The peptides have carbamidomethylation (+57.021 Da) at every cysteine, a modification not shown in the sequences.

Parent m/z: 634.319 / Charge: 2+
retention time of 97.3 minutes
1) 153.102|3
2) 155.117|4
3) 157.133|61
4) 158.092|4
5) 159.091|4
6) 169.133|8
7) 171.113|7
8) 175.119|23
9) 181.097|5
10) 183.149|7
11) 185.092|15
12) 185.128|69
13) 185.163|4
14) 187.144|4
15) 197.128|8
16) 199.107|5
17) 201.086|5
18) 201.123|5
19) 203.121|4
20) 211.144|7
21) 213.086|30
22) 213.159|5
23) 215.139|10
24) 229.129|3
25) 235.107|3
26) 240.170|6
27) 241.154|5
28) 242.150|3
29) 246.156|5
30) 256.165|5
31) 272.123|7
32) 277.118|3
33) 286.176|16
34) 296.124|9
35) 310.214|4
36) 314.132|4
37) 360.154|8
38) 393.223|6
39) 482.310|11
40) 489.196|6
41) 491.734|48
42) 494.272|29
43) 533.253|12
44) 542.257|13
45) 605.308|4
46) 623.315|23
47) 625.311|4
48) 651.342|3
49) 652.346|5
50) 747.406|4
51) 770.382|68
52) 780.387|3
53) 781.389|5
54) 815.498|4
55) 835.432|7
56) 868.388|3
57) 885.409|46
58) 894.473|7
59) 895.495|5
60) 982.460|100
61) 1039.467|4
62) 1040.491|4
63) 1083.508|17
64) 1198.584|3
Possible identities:
#1 ALTPDFETFAR | 99%
Calculated monoisotopic mass: 1266.6245 Da; Explained intensity: 81%; Bonds covered: 9 of 10; Protein: Anthranilate synthase component 1 (trpE, Q5LRI2); Measured neutral mass: 1266.623 Da; Order taken from the database: A1-L2
Fragment assignments: 982.460 is y8 | 185.128 is b2 | 770.382 is y6 | 157.133 is a2 | 491.734 is y8^2 | 885.409 is y7 | 213.086 is internal PD | 494.272 is y4 | 623.315 is y5 | 175.119 is y1 | 1083.508 is y9 | 286.176 is b3 | 185.092 is internal PD-CO | 542.257 is y9^2 | 533.253 is y9-H2O^2 | 215.139 is internal LT | 296.124 is internal TPD-H2O | 197.128 is internal LT-H2O | 360.154 is internal PDF | 171.113 is internal TP-CO | 393.223 is y3 | 489.196 is internal PDFE | 181.097 is internal TP-H2O | 246.156 is y2 | 199.107 is internal TP | 625.311 is prec-H2O^2 | 314.132 is internal TPD | 187.144 is internal LT-CO | 605.308 is y5-H2O | 158.092 is y1-NH3 | 868.388 is y7-NH3 | 277.118 is internal FE | 229.129 is y2-NH3

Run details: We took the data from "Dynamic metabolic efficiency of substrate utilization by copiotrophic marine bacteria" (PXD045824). Species listed for the study: Alteromonas macleodii and Ruegeria pomeroyi DSS-3. Sample details: strain: DSS-3; material: cells; medium: acetate. The protease here was trypsin. Acquisition instrument: Orbitrap Fusion.